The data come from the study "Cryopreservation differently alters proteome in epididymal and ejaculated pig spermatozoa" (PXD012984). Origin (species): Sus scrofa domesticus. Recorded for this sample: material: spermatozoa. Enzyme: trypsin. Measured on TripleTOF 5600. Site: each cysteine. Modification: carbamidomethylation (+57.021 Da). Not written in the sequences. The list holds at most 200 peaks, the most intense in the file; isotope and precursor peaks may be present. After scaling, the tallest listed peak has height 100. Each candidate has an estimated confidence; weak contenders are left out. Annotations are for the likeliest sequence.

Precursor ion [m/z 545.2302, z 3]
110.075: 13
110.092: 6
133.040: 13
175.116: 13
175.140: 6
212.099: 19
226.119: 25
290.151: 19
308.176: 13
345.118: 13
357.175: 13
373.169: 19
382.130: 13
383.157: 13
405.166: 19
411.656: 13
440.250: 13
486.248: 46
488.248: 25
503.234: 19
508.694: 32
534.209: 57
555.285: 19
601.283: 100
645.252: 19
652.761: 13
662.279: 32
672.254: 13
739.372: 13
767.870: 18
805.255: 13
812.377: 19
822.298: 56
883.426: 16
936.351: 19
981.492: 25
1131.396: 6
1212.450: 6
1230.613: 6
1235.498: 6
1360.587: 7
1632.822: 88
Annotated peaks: y1 +R = 175.116, y2 +D = 290.151, y3 +D = 405.166, y4 +E = 534.209, y5 +Q = 662.279, y6 +C = 822.298, y6^2 = 411.656, y7 +N = 936.351, b3 +DKE = 373.169, b4 +I = 486.248, b5 +D = 601.283, b7 +PN = 812.377, y5-NH3 = 645.252, y8-NH3^2 = 508.694, y9-NH3 = 1131.396, b2-H2O = 226.119
Ranked matches:
* DKEIDPNCQEDDR, 99%
Chemical formula: C63H100N20O29S
Calculated monoisotopic mass: 1632.6686 Da
Precursor mass error: +0.1 ppm
Matched intensity: 54%